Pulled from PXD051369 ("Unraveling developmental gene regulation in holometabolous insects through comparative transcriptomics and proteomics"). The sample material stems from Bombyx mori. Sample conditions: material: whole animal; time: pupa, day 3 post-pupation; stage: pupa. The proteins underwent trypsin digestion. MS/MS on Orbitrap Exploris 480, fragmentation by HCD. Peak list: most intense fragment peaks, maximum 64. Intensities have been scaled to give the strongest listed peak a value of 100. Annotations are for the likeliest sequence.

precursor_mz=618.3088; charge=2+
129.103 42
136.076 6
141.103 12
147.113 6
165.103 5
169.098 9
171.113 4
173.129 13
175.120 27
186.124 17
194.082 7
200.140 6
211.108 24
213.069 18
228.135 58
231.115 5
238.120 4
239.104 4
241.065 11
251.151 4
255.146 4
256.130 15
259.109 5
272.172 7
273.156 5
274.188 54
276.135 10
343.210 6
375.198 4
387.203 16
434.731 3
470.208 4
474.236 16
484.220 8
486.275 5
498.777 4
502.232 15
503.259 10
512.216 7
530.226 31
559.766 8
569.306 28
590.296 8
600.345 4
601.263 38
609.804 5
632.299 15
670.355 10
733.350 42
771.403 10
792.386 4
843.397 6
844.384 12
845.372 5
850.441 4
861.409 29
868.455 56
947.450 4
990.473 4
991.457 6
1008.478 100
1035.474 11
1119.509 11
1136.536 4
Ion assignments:
175.120  y(1) +R
274.188  y(2) +V
632.299  y(5) +END
861.409  y(7) +QT
1008.478  y(8) +F
1136.536  y(9) +Q
228.135  b(2) +VQ
503.259  b(4) +FQ
733.350  b(6) +TE
843.397  y(7)-H2O
844.384  y(7)-NH3
990.473  y(8)-H2O
991.457  y(8)-NH3
1119.509  y(9)-NH3
559.766  y(9)-H2O^2
211.108  b(2)-NH3
200.140  a(2)
276.135  int. QF
Peptide candidates: {"VQFQTENDVR": "90%"}
Modifications: none | Precursor neutral mass: 1234.603 Da | Order not fixed by the main ion series: N7-D8